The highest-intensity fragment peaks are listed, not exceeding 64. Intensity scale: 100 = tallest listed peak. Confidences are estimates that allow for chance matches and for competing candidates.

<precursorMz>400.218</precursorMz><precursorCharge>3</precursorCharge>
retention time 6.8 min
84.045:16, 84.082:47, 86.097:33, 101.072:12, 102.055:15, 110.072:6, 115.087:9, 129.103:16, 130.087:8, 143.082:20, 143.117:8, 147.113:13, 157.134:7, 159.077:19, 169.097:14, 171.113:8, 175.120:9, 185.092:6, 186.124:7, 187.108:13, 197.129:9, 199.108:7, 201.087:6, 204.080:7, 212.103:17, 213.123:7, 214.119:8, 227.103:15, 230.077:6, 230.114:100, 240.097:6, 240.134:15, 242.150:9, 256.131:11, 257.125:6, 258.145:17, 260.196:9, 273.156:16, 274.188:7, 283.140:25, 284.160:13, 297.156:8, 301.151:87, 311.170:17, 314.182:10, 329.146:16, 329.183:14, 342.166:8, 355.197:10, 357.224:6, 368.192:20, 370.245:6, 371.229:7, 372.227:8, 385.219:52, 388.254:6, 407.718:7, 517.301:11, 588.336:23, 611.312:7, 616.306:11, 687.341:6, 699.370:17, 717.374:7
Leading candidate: KGQAPEAEQLK (near certain, 99%)
Elemental formula: C51H87N15O18
Calculated monoisotopic mass: 1197.6354 Da
Backbone bonds with an ion: 9 of 10
Protein match: Probable cation:acetate symporter ActP (MXAN_5858, Q1D028)
Taxon: Myxococcus xanthus
Assigned peaks: E-H2O immonium = 84.045, K-NH3 immonium = 84.082, L/I immonium = 86.097, Q immonium = 101.072, E immonium = 102.055, y1-H2O = 129.103, y1-NH3 = 130.087, y1 = 147.113, b2-NH3 = 169.097, b2 = 186.124, internal GQA = 257.125, y2 = 260.196, b3-NH3 = 297.156, b3 = 314.182, internal AEQ = 329.146, a4 = 357.224, b4-NH3 = 368.192, y3-H2O = 370.245, y3-NH3 = 371.229, b4 = 385.219, y3 = 388.254, y7++ = 407.718, y4 = 517.301, y5 = 588.336, b6 = 611.312, y6-H2O = 699.370, y6 = 717.374

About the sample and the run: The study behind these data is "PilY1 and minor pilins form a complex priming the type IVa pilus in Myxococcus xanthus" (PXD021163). The sample derives from Myxococcus xanthus DK 1622. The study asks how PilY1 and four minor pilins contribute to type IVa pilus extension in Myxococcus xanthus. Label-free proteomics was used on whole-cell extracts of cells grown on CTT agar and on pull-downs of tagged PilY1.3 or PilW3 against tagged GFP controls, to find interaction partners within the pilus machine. Sample conditions: strain: DK1622 derivative. Enzyme: trypsin. For these measurements the instrument was Q Exactive.